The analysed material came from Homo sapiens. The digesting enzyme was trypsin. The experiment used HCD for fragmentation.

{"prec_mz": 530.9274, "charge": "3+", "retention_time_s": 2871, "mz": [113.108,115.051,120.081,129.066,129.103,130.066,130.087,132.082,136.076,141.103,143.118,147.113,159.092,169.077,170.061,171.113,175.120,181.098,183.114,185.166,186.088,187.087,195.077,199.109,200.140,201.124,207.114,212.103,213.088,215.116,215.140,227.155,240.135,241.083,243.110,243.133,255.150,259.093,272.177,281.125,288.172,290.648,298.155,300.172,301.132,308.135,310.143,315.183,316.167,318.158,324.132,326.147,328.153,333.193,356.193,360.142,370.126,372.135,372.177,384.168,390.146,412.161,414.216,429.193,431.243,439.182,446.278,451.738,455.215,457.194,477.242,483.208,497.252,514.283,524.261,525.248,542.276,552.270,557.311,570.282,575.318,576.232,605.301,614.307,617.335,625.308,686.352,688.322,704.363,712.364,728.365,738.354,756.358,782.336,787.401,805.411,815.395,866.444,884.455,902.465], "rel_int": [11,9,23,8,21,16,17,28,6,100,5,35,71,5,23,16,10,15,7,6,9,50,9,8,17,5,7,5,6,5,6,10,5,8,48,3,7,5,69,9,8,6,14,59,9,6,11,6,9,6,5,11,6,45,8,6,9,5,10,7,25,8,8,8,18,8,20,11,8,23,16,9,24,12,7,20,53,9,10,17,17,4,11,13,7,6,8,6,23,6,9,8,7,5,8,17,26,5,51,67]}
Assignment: LWGGQM(ox)PTEELWK
Match confidence: 0.99
Could also be: none
Modifications: oxidation on M6
Formula: C73H107N17O21S
Theoretical neutral mass: 1589.7548 Da
Error: +3.5 ppm
Matched intensity: 51%
Species: Homo sapiens
Explained peaks: 129.103 y1-H2O | 130.087 y1-NH3 | 147.113 y1 | 159.092 imm W | 243.110 internal GGQ | 272.177 a2 | 300.172 b2 | 301.132 internal WGG | 310.143 internal PTE-H2O | 315.183 y2-H2O | 316.167 y2-NH3 | 328.153 internal PTE | 333.193 y2 | 360.142 internal TEE | 372.177 internal EEL | 390.146 internal GGQM(ox) | 414.216 b4 | 446.278 y3 | 451.738 y7^2+ | 457.194 internal PTEE | 514.283 a5 | 524.261 b5-H2O | 542.276 b5 | 557.311 y4-H2O | 570.282 internal PTEEL | 575.318 y4 | 625.308 b6-CH4SO | 686.352 y5-H2O | 704.363 y5 | 756.358 internal PTEELW | 787.401 y6-H2O | 805.411 y6 | 884.455 y7-H2O | 902.465 y7